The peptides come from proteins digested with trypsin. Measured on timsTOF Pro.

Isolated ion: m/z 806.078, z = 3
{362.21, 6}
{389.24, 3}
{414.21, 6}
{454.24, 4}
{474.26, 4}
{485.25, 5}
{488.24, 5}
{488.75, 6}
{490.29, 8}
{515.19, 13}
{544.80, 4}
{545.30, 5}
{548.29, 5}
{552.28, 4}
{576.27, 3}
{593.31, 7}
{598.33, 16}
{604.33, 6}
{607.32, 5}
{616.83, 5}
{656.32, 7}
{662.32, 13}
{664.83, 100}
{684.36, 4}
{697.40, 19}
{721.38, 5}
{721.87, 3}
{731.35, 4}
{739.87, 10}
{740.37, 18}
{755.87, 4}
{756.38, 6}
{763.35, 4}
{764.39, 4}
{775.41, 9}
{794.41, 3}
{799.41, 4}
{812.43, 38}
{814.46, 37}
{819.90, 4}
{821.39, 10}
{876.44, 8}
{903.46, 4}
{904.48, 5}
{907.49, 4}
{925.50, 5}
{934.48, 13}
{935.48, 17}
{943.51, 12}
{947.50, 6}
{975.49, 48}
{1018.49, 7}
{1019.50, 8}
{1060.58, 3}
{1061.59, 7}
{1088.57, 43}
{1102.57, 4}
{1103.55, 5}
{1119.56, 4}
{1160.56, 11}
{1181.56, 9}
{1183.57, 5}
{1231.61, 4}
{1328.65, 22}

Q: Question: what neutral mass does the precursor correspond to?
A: (m/z − 1.00728) × 3 = 2415.212 Da.

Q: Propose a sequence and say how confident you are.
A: YHIALVDYLPAGC(cam)EPLNTQ(deam)LK
Certainty: 95%

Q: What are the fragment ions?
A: y3 +Q(deam)LK 389.24; y4 +T 490.29; y5 +N 604.33; y7 +PL 814.46; y8 +E 943.51; y9 +C(cam) 1103.55; y9²⁺ 552.28; y10 +G 1160.56; y11 +A 1231.61; y12 +P 1328.65; y12²⁺ 664.83; y13²⁺ +L 721.38; b3 +YHI 414.21; b4 +A 485.25; b5 +L 598.33; b6 +V 697.40; b7 +D 812.43; b8 +Y 975.49; b8²⁺ 488.24; b9 +L 1088.57; b9²⁺ 544.80; b10²⁺ +P 593.31; y8-H2O 925.50; y12-NH3²⁺ 656.32; b7-H2O 794.41; a8 947.50; a9 1060.58; int(PAGC(cam)E) 515.19

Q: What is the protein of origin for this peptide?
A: Uncharacterized protein (KXQ929_LOCUS16433, A0A819AWB2, Adineta steineri), residues 1966 to 1986; it is shared, with other genes numbering 14.

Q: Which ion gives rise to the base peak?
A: Peak at m/z 664.83, assigned y12²⁺: the last 12 residues (PAGCEPLNTQLK), charge 2+.